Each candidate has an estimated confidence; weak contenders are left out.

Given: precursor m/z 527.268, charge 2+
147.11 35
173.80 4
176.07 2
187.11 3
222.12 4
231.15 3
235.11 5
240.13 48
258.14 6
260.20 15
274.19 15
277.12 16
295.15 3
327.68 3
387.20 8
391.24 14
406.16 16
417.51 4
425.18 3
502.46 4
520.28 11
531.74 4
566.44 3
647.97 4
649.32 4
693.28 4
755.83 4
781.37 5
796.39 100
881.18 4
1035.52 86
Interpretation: EKFEEMIK (0.99)
Modified residues: none
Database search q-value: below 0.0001
Protein's organism: Mus musculus
Observed mass: 1052.521 Da
Annotation: 147.11: y1; 240.13: b2-H2O; 258.14: b2; 260.20: y2; 277.12: int. FE; 387.20: b3-H2O; 391.24: y3; 406.16: int. FEE; 520.28: y4; 649.32: y5; 796.39: y6

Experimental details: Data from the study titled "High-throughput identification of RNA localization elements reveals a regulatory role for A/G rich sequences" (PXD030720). Sample species: Mus musculus. Conditions of this sample: material: RNA pull-down eluate from differentiated neuronal cell lysate; extract: desthiobiotinylated RNA affinity purification. Protein cleavage by trypsin. Measured on Q Exactive HF. Multiply charged fragments may be listed at their singly charged m/z, since the data were charge-deconvoluted.